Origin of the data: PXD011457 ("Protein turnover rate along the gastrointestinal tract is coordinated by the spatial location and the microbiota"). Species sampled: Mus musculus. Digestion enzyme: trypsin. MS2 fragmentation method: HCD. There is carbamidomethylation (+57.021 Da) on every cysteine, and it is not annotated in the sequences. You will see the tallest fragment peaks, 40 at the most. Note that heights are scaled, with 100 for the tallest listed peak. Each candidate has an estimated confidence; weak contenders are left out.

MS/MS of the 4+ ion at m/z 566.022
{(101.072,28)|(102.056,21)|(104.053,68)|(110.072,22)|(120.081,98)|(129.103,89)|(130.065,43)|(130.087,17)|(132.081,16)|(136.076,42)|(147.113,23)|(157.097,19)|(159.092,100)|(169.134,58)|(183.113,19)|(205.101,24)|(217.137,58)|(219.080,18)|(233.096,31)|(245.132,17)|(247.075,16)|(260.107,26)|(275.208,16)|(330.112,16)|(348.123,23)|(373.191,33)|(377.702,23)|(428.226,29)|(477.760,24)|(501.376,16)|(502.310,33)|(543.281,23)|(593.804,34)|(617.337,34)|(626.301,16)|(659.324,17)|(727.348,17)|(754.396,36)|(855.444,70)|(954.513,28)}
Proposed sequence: IMQVNGWDMTMVTHDQARK
Confidence: 99%
Could also be: -
Elemental formula: C95H153N29O29S3 | Calculated mass: 2260.0551 Da | Intensity explained: 73% | From protein: Tax1-binding protein 3 (Tax1bp3, Q9DBG9) | Observed mass: 2260.059 Da | Residues whose order the peaks leave open: I1-M2, V4-D8, Q16-R18
Labelled peaks:
101.07: immonium Q
104.05: immonium M
110.07: immonium H
129.10: y1-18
130.09: y1-17
147.11: y1
159.09: immonium W
205.10: int MT-28
217.14: a2
219.08: int DM-28
233.10: int MT
245.13: b2
247.08: int DM
260.11: int MQ
330.11: int DMT-18
348.12: int DMT
373.19: b3
377.70: y6^2
428.23: y7^2
477.76: y8^2
502.31: y4
543.28: y9^2
593.80: y10^2
617.34: y5
626.30: b6-17
659.32: y11^2
754.40: y6
855.44: y7
954.51: y8